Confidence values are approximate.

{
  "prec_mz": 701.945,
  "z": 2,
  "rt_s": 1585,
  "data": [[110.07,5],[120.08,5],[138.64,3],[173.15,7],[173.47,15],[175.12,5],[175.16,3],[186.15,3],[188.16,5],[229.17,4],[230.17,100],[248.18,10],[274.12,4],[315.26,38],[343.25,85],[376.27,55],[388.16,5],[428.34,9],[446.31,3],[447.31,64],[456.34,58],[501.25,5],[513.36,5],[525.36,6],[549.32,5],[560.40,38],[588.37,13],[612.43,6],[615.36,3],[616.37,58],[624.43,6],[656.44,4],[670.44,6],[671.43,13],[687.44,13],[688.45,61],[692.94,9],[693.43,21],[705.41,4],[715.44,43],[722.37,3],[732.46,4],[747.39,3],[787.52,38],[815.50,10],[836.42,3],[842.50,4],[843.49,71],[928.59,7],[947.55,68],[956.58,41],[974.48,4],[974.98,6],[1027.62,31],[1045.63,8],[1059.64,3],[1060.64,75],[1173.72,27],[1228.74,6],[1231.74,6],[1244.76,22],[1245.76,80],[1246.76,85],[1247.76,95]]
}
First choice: (tmt)-LLC(cam)VQIAK(tmt)
Estimated probability: 99%
Mods: a TMT 6/10/11-plex tag on the N-terminus, carbamidomethylation on C3 and a TMT 6/10/11-plex tag on K8
Elemental formula: C58[13C]8H117N13[15N]2O15S
Matched intensity: 69%
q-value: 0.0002
Protein match: Putative dihydroorotate protein (CTHT_0037330, G0S7X5)
Position in protein: 254-261
Protein's organism: Chaetomium thermophilum
Order not shown by the fragments: none
Annotated peaks: [(230.17, "intact tag"), (274.12, "internal-LC(cam)"), (315.26, "a1"), (343.25, "b1"), (376.27, "y1"), (388.16, "internal-C(cam)VQ"), (428.34, "a2"), (447.31, "y2"), (456.34, "b2"), (501.25, "internal-LC(cam)VQ"), (560.40, "y3"), (588.37, "a3"), (616.37, "b3"), (670.44, "y4-H2O"), (671.43, "y4-NH3"), (687.44, "a4"), (688.45, "y4"), (692.94, "parent-H2O²⁺"), (693.43, "parent-NH3²⁺"), (715.44, "b4"), (787.52, "y5"), (815.50, "a5"), (843.49, "b5"), (928.59, "a6"), (947.55, "y6"), (956.58, "b6"), (1027.62, "b7"), (1060.64, "y7")]

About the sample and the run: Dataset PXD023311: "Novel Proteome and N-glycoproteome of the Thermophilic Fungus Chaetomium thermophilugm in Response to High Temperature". The origin of the sample is Thermochaetoides thermophila. Experimental condition: strain: CGMCC 3.17990; material: mycelium; medium: CCM medium; time: 3 days growth; temperature: 30, 50 and 55 °C mixed in one TMT set; fraction: 14. Cleavage enzyme: trypsin. Precursors were fragmented using HCD; instrument: Q Exactive Plus.